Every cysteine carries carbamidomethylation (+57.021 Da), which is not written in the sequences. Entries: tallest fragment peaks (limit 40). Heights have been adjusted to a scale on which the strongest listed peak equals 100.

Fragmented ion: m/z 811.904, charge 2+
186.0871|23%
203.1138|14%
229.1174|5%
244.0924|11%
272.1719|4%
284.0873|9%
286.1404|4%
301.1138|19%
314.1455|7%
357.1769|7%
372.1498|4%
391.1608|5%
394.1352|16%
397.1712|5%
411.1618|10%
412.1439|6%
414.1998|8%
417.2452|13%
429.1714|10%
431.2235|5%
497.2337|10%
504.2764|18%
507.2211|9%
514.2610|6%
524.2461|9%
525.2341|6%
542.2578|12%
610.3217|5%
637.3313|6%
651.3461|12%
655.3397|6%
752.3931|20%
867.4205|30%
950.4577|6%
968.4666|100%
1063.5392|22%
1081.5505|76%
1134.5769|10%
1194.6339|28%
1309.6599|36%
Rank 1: GAGQDLLTDTFSGNVK
Reliability: 99%
Elemental formula: C69H111N19O26
Calculated monoisotopic mass: 1621.7948 Da
Backbone bonds with an ion: 10 of 15
Neutral mass: 1621.793 Da
Order not fixed by the main ion series: G1-G3, G13-K16
Fragment matches:
417.2452 y4
504.2764 y5
651.3461 y6
752.3931 y7
867.4205 y8
968.4666 y9
1081.5505 y10
1194.6339 y11
1309.6599 y12
186.0871 b3
314.1455 b4
429.1714 b5
542.2578 b6
655.3397 b7
950.4577 y9-H2O
1063.5392 y10-H2O
411.1618 b5-H2O
412.1439 b5-NH3
524.2461 b6-H2O
525.2341 b6-NH3
637.3313 b7-H2O
514.2610 a6
229.1174 internal DL
244.0924 internal QD
301.1138 internal GQD
357.1769 internal QDL
372.1498 internal AGQD
414.1998 internal GQDL

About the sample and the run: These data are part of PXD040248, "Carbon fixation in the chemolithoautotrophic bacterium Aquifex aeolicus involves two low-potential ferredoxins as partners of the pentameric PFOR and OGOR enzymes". Sample from Aquifex aeolicus. Sample details: strain: VF5; material: cells; medium: SME mineral medium with thiosulfate under H2/CO2; time: late exponential phase; extract: total protein extract (5% SDS), S-Trap digestion. The digestion used trypsin. Spectra from Q Exactive, fragmentation method HCD.